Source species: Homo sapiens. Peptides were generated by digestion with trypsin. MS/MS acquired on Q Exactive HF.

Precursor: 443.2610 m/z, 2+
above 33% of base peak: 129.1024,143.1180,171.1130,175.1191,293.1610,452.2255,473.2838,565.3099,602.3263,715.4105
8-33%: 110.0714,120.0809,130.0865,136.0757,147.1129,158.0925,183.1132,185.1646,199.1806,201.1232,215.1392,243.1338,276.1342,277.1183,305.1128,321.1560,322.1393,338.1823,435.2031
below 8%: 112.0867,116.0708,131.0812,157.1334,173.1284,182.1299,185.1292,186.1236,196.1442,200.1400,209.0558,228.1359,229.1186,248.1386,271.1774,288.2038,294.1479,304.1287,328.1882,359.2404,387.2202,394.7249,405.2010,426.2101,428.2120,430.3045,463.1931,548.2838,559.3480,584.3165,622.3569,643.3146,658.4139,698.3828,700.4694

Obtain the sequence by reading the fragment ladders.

The precursor at m/z 443.2610 with charge 2+ has a neutral mass of 884.507 Da.

y ions, from the C-terminus, starting at water plus a proton (19.018):
y1 175.1191: +156.1013 = R
y2 288.2038: +113.0847 = L/I
y3 359.2404: +71.0366 = A
y4 473.2838: +114.0434 = N
y5 602.3263: +129.0425 = E
y6 715.4105: +113.0842 = L/I
Gap between the last y ion and the whole peptide (MH+): 170.10 = possibly A + V, or G + L/I (order not shown)

Together the steps give <170.10>LENALR, with each open stretch written as its mass. Each L may be isoleucine.

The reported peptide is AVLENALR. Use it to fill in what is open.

170.10 Da is AV, whose residues add up to 170.106.
The peptide's calculated mass is 884.508 Da.

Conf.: 99%
What each peak is:
mz,ion
143.12,a2
715.41,y6
175.12,y1
602.33,y5
473.28,y4
171.11,b2
215.14,internal LE-CO
158.09,y1-NH3
243.13,internal LE
112.09,R-NH3 immonium
359.24,y3
584.32,y5-H2O
157.13,internal AL-CO
288.20,y2
698.38,y6-NH3
428.21,internal LENA
185.13,internal AL
271.18,y2-NH3